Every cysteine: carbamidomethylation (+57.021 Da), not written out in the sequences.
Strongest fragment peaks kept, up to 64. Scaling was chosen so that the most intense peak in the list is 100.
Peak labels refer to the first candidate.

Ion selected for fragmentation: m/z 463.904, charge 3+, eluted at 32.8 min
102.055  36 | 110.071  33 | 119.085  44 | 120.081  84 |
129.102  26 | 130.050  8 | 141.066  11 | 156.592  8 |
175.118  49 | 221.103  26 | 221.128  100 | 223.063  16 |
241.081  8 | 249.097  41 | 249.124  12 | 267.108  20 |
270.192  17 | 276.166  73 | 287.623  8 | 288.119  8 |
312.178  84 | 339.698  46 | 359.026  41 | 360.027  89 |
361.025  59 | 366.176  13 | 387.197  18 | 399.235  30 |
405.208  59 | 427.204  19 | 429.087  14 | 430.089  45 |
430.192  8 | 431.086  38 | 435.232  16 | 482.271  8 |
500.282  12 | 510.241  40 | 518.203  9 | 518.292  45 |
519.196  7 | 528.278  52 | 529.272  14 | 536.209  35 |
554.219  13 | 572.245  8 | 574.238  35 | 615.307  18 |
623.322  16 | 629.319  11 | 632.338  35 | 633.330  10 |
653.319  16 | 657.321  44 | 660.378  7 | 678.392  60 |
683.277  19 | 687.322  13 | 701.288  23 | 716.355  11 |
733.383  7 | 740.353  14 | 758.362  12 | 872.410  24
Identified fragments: 102.06 [imm. E] | 175.12 [y1] | 270.19 [b2] | 276.17 [y2] | 387.20 [y3-H2O] | 399.24 [b3] | 405.21 [y3] | 500.28 [y4-H2O] | 518.29 [y4] | 528.28 [b4] | 615.31 [y5-NH3] | 632.34 [y5] | 657.32 [b5] | 716.36 [y6-NH3] | 733.38 [y6] | 740.35 [b6-H2O] | 758.36 [b6] | 872.41 [b7]
First choice: RIEEETNLETR, 99%
PTMs: none
Elemental formula: C56H96N18O23
Theoretical neutral mass: 1388.6896 Da
Explained intensity: 30%
Bonds covered: 9 of 10
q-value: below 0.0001
Measured neutral mass: 1388.690 Da
Likely co-fragmented peptide: EHGTEFLM(+15.99)DHR, 3+, precursor 463.21. Ions: 267.11 [b2] | 312.18 [y2] | 427.20 [y3] | 554.22 [b5] | 574.24 [y4] | 687.32 [y5] | 701.29 [b6]

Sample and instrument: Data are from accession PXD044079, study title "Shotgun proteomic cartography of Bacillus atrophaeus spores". Sample source (organism): Bacillus atrophaeus ATCC 9372. Recorded for this sample: strain: ATCC 9372; material: spores; extract: SDS-PAGE single band, trypsin digest. The peptides result from digestion with trypsin. Tandem mass spectra were obtained on Q Exactive HF.